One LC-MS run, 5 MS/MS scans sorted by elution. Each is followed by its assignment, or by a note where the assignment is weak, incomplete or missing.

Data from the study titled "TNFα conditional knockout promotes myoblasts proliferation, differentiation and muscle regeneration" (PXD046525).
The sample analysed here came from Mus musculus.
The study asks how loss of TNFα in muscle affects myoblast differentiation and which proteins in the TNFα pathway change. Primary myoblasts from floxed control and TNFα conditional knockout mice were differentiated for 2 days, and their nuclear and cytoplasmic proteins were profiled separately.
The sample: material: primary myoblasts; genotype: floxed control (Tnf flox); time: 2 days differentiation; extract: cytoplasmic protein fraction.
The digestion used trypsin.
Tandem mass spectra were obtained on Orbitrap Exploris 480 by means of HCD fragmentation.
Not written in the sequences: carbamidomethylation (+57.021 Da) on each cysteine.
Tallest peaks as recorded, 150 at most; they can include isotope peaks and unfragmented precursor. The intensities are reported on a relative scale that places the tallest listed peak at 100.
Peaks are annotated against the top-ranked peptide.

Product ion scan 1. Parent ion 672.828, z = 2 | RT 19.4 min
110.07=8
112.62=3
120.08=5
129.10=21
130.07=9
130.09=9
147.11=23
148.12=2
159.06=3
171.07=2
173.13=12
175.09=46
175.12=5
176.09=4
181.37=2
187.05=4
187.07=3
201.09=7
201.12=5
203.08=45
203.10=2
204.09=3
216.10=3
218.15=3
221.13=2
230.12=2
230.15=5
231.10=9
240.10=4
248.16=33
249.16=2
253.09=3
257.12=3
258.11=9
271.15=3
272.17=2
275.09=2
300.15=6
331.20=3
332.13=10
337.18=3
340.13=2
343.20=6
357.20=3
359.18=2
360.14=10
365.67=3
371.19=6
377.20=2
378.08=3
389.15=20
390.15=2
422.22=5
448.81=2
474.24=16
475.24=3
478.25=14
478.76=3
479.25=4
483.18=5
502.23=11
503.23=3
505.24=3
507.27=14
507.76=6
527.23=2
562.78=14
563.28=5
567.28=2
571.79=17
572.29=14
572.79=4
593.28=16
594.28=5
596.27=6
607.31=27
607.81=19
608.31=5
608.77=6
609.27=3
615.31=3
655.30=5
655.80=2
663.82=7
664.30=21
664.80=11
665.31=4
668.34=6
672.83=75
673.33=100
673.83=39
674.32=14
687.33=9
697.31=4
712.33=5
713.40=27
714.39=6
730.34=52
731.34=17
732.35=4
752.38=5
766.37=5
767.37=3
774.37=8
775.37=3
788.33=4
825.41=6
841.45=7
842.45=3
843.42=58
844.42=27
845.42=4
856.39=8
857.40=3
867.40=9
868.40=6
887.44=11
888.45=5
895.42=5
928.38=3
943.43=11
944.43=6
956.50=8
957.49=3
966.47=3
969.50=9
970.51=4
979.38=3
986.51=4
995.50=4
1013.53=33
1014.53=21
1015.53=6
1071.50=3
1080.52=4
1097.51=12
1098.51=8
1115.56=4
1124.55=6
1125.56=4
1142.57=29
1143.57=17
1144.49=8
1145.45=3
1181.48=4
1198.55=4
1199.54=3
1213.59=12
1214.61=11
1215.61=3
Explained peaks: y1 +K 147.11, y2 +T 248.16, y3 +E 377.20, y4 +T 478.25, y5 +D 593.28, y6 +H 730.34, y6^2+ 365.67, y7 +I 843.42, y7^2+ 422.22, y8 +I 956.50, y8^2+ 478.76, y9 +G 1013.53, y9^2+ 507.27, y10 +E 1142.57, y10^2+ 571.79, y11 +A 1213.59, y11^2+ 607.31, b2 +MA 203.08, b3 +E 332.13, b4 +G 389.15, b5 +I 502.23, b6 +I 615.31, b7 +H 752.38, b8 +D 867.40, b10 +TE 1097.51, b11 +T 1198.55, y1-H2O 129.10, y1-NH3 130.09, y2-H2O 230.15, y6-H2O 712.33, y7-H2O 825.41, y9-H2O 995.50, y10-H2O 1124.55, y10-H2O^2+ 562.78, a2 175.09, a5 474.24, precursor-H2O^2+ 663.82, precursor^2+ 672.83, internal EG 187.07, internal AE 201.09, internal TE-CO 203.10, internal TE 231.10, internal AEG-H2O 240.10, internal HD 253.09, internal AEG 258.11, internal EGI 300.15, internal AEGI 371.19, Imm-H 110.07, y1 iso1 148.12, a2 iso1 176.09, b2 iso1 204.09, y2 iso1 249.16, b4 iso1 390.15, a5 iso1 475.24, y4 iso1 479.25, b5 iso1 503.23, y10-H2O^2+ iso1 563.28, y10^2+ iso1 572.29, y10^2+ iso2 572.79, y5 iso1 594.28, y11^2+ iso1 607.81, precursor^2+ iso1 673.33, precursor^2+ iso2 673.83, precursor^2+ iso3 674.32, y6 iso1 731.34, y6 iso2 732.35, y7 iso1 844.42, y7 iso2 845.42, b8 iso1 868.40, y9 iso1 1014.53, b10 iso1 1098.51, y10-H2O iso1 1125.56, y10 iso1 1143.57
Sequence: MAEGIIHDTETK
Assignment confidence: confident
Other candidates: none
Modified residues: none; Species: Mus musculus; Residues the ladder does not order: none

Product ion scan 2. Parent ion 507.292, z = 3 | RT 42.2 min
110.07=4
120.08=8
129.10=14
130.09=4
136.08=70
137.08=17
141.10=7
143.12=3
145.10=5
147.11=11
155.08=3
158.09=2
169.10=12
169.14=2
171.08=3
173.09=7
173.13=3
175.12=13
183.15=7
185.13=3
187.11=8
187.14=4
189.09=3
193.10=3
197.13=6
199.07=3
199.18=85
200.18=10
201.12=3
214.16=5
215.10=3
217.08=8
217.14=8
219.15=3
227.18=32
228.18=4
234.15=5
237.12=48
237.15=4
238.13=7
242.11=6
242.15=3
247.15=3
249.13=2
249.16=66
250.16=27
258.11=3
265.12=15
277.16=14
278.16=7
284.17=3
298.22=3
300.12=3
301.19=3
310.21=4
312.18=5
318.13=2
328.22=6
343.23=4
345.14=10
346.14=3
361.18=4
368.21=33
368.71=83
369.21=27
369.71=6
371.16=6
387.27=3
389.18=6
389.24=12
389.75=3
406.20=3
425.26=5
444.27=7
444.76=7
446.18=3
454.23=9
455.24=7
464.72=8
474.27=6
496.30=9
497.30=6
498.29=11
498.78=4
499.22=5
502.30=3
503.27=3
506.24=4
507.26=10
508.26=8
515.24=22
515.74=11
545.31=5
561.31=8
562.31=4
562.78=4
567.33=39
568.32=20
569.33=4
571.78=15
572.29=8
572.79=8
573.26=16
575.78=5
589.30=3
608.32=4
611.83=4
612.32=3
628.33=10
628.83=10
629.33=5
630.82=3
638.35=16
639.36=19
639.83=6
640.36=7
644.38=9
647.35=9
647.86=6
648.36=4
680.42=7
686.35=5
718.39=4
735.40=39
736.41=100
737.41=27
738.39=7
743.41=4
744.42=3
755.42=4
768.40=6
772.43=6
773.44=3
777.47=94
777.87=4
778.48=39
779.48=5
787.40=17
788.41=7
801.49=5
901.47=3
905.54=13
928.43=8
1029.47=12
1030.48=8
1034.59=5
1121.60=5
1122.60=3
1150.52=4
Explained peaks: y1 +R 175.12, y2 +H 312.18, y3 +L 425.26, y4 +A 496.30, y5 +A 567.33, y5^2+ 284.17, y6 +I 680.42, y7 +P 777.47, y7^2+ 389.24, y8 +Q 905.54, y9 +E 1034.59, y10 +S 1121.60, y10^2+ 561.31, y11^2+ +T 611.83, y12^2+ +A 647.35, b2 +LI 227.18, b3 +A 298.22, b7 743.41, y1-NH3 158.09, y8-NH3^2+ 444.76, y12-H2O^2+ 638.35, a2 199.18, internal TSE-H2O 300.12, internal TSE 318.13, internal SEQ 345.14, Imm-H 110.07, a2 iso1 200.18, b2 iso1 228.18, internal SEQ iso1 346.14, y4 iso1 497.30, y12^2+ iso1 647.86, y7 iso1 778.48, y7 iso2 779.48, y10 iso1 1122.60
Sequence: LIATSEQPIAALHR
Assignment confidence: confident
Other candidates: none
Modified residues: none; Species: Mus musculus; Residues the ladder does not order: none

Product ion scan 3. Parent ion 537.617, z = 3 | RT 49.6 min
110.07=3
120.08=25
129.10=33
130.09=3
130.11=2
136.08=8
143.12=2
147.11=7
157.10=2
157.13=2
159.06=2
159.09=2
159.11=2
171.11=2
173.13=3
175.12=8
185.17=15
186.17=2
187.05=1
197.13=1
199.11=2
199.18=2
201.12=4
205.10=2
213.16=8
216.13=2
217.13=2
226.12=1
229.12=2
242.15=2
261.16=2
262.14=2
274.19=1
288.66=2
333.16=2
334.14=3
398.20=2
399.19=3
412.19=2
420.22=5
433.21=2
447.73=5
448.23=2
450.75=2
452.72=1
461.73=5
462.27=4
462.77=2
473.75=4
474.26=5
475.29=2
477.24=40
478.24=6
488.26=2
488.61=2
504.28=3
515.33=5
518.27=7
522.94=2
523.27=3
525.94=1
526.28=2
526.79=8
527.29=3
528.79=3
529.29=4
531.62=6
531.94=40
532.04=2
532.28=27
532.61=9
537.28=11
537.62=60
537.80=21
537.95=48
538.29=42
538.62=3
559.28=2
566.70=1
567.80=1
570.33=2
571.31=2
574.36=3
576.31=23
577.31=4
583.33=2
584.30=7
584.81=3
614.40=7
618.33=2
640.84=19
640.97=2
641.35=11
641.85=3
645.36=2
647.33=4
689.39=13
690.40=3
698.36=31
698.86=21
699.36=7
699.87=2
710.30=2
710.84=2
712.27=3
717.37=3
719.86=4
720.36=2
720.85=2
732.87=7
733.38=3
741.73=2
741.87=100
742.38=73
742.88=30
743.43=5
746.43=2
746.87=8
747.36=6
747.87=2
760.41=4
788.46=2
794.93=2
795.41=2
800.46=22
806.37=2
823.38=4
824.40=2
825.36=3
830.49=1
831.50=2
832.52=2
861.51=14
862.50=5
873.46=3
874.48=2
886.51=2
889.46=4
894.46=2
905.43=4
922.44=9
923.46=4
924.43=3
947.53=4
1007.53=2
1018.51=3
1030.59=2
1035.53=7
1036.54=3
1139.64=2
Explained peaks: y1 +R 175.12, y4 +GST 420.22, y5 +G 477.24, y6 +V 576.31, y6^2+ 288.66, y7 +L 689.39, y8 +V 788.46, y10^2+ +E[Cation:Na]I 526.79, y11^2+ +D 584.30, y12^2+ +I 640.84, y13^2+ +D 698.36, y14^2+ +S 741.87, b2 +KS 216.13, b6 710.30, b7 +I 823.38, b7^2+ 412.19, b8 +V 922.44, b8^2+ 461.73, b9 +L 1035.53, b9^2+ 518.27, b10^2+ +V 567.80, y14-H2O^2+ 732.87, b2-NH3 199.11, b8-NH3 905.43, b8-H2O^2+ 452.72, b9-NH3 1018.51, a8 894.46, a9 1007.53, precursor-H2O^3+ 531.62, precursor-NH3^3+ 531.94, precursor^3+ 537.62, internal VG-CO 129.10, internal VG 157.10, internal IV-CO 185.17, internal DI-CO 201.12, internal IV 213.16, internal DI 229.12, internal VG-CO iso1 130.11, internal IV-CO iso1 186.17, y5 iso1 478.24, y10^2+ iso1 527.29, precursor-NH3^3+ iso1 532.28, precursor-NH3^3+ iso2 532.61, precursor^3+ iso1 537.95, y6 iso1 577.31, y11^2+ iso1 584.81, y12^2+ iso1 641.35, y12^2+ iso2 641.85, y7 iso1 690.40, y13^2+ iso1 698.86, y13^2+ iso2 699.36, y13^2+ iso3 699.87, y14-H2O^2+ iso1 733.38, y14^2+ iso1 742.38, y14^2+ iso2 742.88, b9 iso1 1036.54
Sequence: KSDIDEIVLVGGSTR and a sodium ion in place of a proton (+21.982 Da), position not fixed by the fragments
Assignment confidence: fairly confident
Other candidates: none
Species: Mus musculus

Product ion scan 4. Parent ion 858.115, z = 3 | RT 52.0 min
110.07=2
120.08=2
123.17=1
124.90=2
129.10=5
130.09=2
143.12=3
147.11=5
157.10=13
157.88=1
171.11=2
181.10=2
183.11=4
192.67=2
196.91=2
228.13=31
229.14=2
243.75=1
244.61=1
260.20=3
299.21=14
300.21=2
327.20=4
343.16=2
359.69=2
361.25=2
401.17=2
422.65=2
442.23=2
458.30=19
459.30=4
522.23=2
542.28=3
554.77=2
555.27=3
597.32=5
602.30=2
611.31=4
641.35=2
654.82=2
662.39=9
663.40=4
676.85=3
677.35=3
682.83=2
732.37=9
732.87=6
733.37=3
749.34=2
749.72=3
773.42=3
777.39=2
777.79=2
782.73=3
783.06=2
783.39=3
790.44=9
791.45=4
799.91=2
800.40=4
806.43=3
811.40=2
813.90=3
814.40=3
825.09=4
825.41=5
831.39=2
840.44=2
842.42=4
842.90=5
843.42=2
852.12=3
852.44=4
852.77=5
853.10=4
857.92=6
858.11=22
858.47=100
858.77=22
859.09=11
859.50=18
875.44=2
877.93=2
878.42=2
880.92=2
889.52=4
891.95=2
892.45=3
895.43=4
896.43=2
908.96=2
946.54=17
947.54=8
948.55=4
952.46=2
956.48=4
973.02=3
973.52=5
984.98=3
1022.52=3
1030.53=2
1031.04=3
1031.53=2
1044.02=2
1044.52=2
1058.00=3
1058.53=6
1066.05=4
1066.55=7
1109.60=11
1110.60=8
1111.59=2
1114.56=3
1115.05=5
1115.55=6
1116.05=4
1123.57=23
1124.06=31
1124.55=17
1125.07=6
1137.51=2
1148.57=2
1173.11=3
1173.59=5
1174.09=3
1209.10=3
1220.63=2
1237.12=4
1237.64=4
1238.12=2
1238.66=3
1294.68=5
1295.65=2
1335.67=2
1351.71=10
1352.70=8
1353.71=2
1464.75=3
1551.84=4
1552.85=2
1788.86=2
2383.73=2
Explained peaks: y1 +K 147.11, y2 +I 260.20, y3 +T 361.25, y4 +P 458.30, y6 +GF 662.39, y7 +Q 790.44, y8 +V 889.52, y9 +G 946.54, y10 +Y 1109.60, y11 +Q 1237.64, y12 +G 1294.68, y13 +G 1351.71, y15 +SL 1551.84, y16^2+ +Q 840.44, y17^2+ +H 908.96, y18^2+ +K 973.02, y19^2+ +D 1030.53, y20^2+ +A 1066.05, y21^2+ +N[Deamidated] 1123.57, y22^2+ +V 1173.11, y24^2+ +GA 1237.12, y24^3+ 825.09, b2 +VG 157.10, b3 +A 228.13, b4 +V 327.20, b5 +N[Deamidated] 442.23, b11^2+ 554.77, b12^2+ +L 611.31, b14 +GG 1335.67, b15^2+ +Q 732.37, b16^2+ +Y 813.90, b17^2+ +G 842.42, b18^2+ +V 891.95, b21^2+ +QGF 1058.00, y1-NH3 130.09, y7-NH3 773.42, y11-NH3 1220.63, y21-H2O^2+ 1114.56, y21-NH3^2+ 1115.05, b9-H2O 875.44, b12-H2O^2+ 602.30, b23-NH3^2+ 1148.57, a2 129.10, a4 299.21, precursor-H2O^3+ 852.12, precursor-NH3^3+ 852.44, precursor^3+ 858.11, internal AV-CO 143.12, internal AV 171.11, internal GAVN[Deamidated] 343.16, internal VN[Deamidated]AD 401.17, Imm-H 110.07, Imm-F 120.08, b3 iso1 229.14, a4 iso1 300.21, y4 iso1 459.30, y6 iso1 663.40, b15^2+ iso1 732.87, b15^2+ iso2 733.37, y7 iso1 791.45, b16^2+ iso1 814.40, y24^3+ iso1 825.41, precursor-NH3^3+ iso1 852.77, precursor-NH3^3+ iso2 853.10, b18^2+ iso1 892.45, y9 iso1 947.54, y9 iso2 948.55, y18^2+ iso1 973.52, y19^2+ iso1 1031.04, y19^2+ iso2 1031.53, y20^2+ iso1 1066.55, y10 iso1 1110.60, y21-NH3^2+ iso1 1115.55, y21-NH3^2+ iso2 1116.05, y21^2+ iso1 1124.06, y13 iso1 1352.70, y13 iso2 1353.71, y15 iso1 1552.85
Sequence: VGAVN[Deamidated]ADKHQSLGGQYGVQGFPTIK
Assignment confidence: confident
Other candidates: none
Modified residues: deamidation on N5; Species: Mus musculus; Residues the ladder does not order: G20-F21

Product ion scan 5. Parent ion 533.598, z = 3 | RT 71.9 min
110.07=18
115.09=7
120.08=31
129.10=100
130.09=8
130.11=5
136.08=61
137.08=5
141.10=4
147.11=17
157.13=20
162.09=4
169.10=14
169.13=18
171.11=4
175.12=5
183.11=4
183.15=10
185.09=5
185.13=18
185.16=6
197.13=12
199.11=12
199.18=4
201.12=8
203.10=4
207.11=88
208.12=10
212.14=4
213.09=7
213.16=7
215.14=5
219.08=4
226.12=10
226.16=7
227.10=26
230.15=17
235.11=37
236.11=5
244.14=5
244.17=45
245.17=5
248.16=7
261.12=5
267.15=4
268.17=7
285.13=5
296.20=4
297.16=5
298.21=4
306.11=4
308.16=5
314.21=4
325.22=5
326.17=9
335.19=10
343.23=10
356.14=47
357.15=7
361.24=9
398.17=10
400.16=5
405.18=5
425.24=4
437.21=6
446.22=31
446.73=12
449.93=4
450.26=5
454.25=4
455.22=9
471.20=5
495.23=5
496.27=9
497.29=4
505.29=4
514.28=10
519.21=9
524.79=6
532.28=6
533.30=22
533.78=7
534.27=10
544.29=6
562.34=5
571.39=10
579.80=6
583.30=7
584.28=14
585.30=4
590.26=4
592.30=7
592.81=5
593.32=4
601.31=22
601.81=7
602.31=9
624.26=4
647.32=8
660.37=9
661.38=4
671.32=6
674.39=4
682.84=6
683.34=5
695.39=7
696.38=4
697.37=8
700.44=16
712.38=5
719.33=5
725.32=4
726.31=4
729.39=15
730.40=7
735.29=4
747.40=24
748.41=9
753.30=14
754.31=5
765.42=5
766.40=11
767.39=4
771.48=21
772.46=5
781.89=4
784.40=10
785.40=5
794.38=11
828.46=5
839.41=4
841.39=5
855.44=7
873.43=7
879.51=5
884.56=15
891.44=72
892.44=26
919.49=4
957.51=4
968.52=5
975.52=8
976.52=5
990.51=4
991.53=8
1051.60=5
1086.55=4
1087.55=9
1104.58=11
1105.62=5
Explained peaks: -
Sequence: unknown